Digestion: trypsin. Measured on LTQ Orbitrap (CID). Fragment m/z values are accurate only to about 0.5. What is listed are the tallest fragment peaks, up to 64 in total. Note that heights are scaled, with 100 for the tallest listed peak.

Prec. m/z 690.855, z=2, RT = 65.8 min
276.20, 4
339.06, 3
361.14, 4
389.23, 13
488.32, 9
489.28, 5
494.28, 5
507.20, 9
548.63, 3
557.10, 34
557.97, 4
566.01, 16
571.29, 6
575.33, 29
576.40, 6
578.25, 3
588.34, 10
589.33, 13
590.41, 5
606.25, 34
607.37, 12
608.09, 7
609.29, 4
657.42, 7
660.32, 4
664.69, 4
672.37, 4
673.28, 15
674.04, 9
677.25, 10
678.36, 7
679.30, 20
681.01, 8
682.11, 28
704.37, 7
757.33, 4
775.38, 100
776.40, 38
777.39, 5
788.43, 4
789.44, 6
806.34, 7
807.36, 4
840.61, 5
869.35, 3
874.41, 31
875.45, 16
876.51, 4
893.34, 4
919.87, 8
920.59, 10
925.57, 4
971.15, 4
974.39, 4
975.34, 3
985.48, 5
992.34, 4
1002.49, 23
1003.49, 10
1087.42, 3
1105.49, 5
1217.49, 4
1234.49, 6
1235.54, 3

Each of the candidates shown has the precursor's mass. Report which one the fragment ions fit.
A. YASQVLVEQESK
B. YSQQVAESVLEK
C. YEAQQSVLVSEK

Answer: B
Count the b and y ions that match: 3 for A, 19 for B and 9 for C.

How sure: 99%
Ion assignments:
276.20: y2
389.23: y3
488.32: y4
575.33: y5
704.37: y6
775.38: y7
874.41: y8
1002.49: y9
566.01: y10^2
507.20: b4
606.25: b5
677.25: b6
806.34: b7
893.34: b8
992.34: b9
1105.49: b10
1234.49: b11
757.33: y7-H2O
985.48: y9-NH3
361.14: b3-H2O
588.34: b5-H2O
589.33: b5-NH3
660.32: b6-NH3
788.43: b7-H2O
974.39: b9-H2O
1087.42: b10-H2O
578.25: a5
682.11: p-H2O^2
576.40: y5 13C
590.41: b5-NH3 13C
607.37: b5 13C
776.40: y7 13C
807.36: b7 13C
875.45: y8 13C
1003.49: y9 13C
1235.54: b11 13C